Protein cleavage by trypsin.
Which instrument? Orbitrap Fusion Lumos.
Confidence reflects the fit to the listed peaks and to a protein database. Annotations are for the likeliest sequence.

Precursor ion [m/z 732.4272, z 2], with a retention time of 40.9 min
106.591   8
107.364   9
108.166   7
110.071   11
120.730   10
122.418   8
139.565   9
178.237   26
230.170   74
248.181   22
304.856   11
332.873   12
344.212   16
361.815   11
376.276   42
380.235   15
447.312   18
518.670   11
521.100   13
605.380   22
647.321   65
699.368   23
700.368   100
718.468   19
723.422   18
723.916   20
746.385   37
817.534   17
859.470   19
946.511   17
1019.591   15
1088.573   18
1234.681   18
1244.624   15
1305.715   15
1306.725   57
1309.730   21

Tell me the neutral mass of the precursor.
Taking the proton mass 1.00728 off the m/z and then multiplying by 2 gives 1462.840 Da.

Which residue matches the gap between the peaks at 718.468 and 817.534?
The gap is 99.066, which matches valine (V), residue mass 99.068.

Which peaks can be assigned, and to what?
{"y1": 376.276, "y2": 447.312, "y4": 605.380, "y5": 718.468, "y6": 817.534, "y8": 1019.591, "b1": 344.212, "b4": 647.321, "b5": 746.385, "b6": 859.470, "b7": 946.511, "b9": 1088.573, "precursor-H2O++": 723.422, "precursor-NH3++": 723.916, "cleaved tag": 230.170}

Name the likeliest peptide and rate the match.
(+229.16)-NTSDVISAAK(+229.16)
Match confidence: confident, 99%
Other candidates: n/a

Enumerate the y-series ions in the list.
y1, y2, y4, y5, y6 and y8.